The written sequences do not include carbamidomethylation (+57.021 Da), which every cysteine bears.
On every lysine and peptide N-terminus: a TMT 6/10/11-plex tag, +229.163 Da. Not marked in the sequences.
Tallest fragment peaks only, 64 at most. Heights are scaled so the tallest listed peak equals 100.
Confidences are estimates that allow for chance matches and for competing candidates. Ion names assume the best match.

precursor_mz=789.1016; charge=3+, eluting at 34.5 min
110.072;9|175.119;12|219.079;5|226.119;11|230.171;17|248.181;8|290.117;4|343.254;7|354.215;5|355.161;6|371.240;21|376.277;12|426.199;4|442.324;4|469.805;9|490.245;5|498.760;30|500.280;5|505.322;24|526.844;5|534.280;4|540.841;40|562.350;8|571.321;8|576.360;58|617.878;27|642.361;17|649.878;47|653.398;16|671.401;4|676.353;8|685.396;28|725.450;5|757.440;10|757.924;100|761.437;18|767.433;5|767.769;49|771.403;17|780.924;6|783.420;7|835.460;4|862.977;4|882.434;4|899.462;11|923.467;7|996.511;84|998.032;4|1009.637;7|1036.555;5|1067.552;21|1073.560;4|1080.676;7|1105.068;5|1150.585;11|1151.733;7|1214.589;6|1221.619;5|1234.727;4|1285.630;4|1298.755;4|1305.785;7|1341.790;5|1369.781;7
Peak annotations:
y(1)+ +R: 175.119
y(3)+ +PV: 371.240
y(4)+ +E: 500.280
y(5)+ +A: 571.321
y(6)+ +A: 642.361
y(7)+ +E: 771.403
y(8)+ +Q: 899.462
y(9)+ +P: 996.511
y(9)++: 498.760
y(10)+ +A: 1067.552
y(10)++: 534.280
y(11)+ +M(ox): 1214.589
y(12)+ +A: 1285.630
b(7)++: 469.805
b(8)+ +A: 1009.637
b(8)++: 505.322
b(9)+ +A: 1080.676
b(9)++: 540.841
b(10)++ +A: 576.360
b(11)+ +M(ox): 1298.755
b(11)++: 649.878
b(12)+ +A: 1369.781
b(12)++: 685.396
b(18)++: 998.032
y(3)-NH3+: 354.215
y(8)-NH3+: 882.434
y(9)-NH3++: 490.245
y(11)-CH4SO+: 1150.585
y(12)-CH4SO+: 1221.619
b(12)-CH4SO+: 1305.785
a(12)+: 1341.790
precursor-CH4SO+++: 767.769
precursor-NH3+++: 783.420
AM(ox) internal: 219.079
PQ internal: 226.119
AAM(ox) internal: 290.117
PQE internal: 355.161
APQE internal: 426.199
intact tag: 230.171
First choice: VRPGSVLAAAM(ox)APQEAAEPVR (0.99)
PTMs: oxidation on M11
Formula: C99[13C]4H174N29[15N]O31S
Monoisotopic mass: 2364.2787 Da
Bond coverage: 13 of 20
From protein: G protein-regulated inducer of neurite outgrowth 1 (Gprin1, A0A8I6AJM0)
Protein positions: 797-817

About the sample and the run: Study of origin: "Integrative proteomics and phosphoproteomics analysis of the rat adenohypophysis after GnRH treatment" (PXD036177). The specimen is from Rattus norvegicus. Sample conditions: material: adenohypophysis; multiplexed conditions: negative control and GnRH (gonadorelin) treated. Digestion: trypsin. Fragmentation by HCD; spectra measured on Q Exactive HF.